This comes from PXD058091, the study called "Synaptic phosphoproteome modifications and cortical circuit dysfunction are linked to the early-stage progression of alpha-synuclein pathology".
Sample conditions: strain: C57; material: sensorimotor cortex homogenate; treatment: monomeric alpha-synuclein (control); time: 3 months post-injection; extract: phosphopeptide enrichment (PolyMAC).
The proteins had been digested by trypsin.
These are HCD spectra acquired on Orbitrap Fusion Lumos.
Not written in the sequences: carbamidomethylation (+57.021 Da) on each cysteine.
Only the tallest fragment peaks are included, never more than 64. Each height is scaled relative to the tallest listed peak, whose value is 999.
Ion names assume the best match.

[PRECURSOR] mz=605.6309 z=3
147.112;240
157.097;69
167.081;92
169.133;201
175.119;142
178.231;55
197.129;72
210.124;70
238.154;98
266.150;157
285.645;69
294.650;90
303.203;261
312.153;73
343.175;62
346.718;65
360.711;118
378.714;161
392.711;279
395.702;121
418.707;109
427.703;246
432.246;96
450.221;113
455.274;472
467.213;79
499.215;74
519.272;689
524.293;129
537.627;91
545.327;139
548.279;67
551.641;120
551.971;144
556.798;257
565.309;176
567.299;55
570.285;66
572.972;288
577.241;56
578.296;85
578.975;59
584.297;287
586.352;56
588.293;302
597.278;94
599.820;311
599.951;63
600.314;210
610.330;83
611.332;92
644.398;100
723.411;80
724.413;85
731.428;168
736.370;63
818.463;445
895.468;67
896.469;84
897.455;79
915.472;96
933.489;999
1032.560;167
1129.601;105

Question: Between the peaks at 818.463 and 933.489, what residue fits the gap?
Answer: For a gap of 115.026, the match is aspartate (D), with residue mass 115.027.

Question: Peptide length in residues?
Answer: It contains 16 residues.

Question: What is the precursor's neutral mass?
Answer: 1813.871 Da, calculated as (m/z − 1.00728) × 3.

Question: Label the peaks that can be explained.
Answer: 147.112 y1 +K, 303.203 y3 +GV, 432.246 y4 +E, 545.327 y5 +L, 644.398 y6 +V, 731.428 y7 +S, 818.463 y8 +S, 933.489 y9 +D, 1032.560 y10 +V, 1129.601 y11 +P, 565.309 y11 2+, 519.272 b4, 499.215 b8 2+, 915.472 y9-H2O, 556.798 y11-NH3 2+, 599.820 y12-H3PO4 2+, 455.274 b4-CH4SO, 588.293 b5-H3PO4, 294.650 b5-H3PO4 2+, 343.175 b6-H3PO4 2+, 392.711 b7-H3PO4 2+, 450.221 b8-H3PO4 2+, 577.241 b10-H2O 2+, 736.370 b14-H3PO4 2+, 572.972 parent-H3PO4 3+, 584.297 parent-CH4SO 3+, 599.951 parent-NH3 3+, 157.097 internal GV, 169.133 internal PV-CO, 197.129 internal PV, 312.153 internal PVD

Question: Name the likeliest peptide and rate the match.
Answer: RM(+15.99)SKS(+79.97)PVDSSVLEGVK
Probability correct: 98%

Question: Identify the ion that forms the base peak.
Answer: m/z 933.489 is labelled y9, which refers to the last 9 residues (DSSVLEGVK), charge 1+.

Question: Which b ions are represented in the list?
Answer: b4 and b8.

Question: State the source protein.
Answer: PEX5-related protein (Pex5l, Q8C437), residues 384 to 399.

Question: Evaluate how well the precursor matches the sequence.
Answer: Calc. m/z 605.6288, error +3.5 ppm.